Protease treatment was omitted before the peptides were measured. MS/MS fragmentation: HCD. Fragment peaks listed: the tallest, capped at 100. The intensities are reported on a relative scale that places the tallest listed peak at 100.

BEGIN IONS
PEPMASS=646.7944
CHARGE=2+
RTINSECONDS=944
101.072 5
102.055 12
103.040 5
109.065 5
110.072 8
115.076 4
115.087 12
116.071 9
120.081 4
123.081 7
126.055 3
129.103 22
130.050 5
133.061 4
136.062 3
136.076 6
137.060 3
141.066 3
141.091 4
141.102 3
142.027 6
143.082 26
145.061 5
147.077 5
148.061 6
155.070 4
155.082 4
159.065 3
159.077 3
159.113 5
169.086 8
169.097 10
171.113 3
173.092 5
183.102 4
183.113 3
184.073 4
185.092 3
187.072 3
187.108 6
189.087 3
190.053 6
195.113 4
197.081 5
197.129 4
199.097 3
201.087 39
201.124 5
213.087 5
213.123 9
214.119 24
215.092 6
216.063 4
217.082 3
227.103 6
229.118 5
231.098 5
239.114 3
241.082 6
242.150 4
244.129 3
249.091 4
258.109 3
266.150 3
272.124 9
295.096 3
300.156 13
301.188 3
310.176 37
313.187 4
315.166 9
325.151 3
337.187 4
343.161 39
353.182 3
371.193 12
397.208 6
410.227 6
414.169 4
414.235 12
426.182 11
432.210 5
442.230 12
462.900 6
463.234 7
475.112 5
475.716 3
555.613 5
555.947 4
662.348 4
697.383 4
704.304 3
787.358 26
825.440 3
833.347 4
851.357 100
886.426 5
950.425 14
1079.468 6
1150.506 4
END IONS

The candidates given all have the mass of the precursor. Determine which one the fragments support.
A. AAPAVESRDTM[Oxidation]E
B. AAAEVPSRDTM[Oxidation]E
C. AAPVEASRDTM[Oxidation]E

B - AAAEVPSRDTM[Oxidation]E. Count of matched b and y ions: 4 for A, 12 for B and 4 for C.

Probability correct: 99%
Identified fragments: 851.357 y7; 343.161 b4; 143.082 b2; 787.358 y7-CH4SO; 214.119 b3; 950.425 y8; 300.156 internal-AEV; 102.055 Imm-E; 414.235 a5; 371.193 internal-AAEV; 115.087 a2; 442.230 b5; 426.182 y7(2+); 315.166 a4; 272.124 internal-AAE; 397.208 internal-AEVP; 148.061 y1; 1079.468 y9; 130.050 y1-H2O; 886.426 y8-CH4SO; 231.098 y2-CH4SO; 833.347 y7-H2O; 1150.506 y10; 325.151 b4-H2O; 295.096 y2; 704.304 internal-PSRDTM[Oxidation]; 475.716 y8(2+)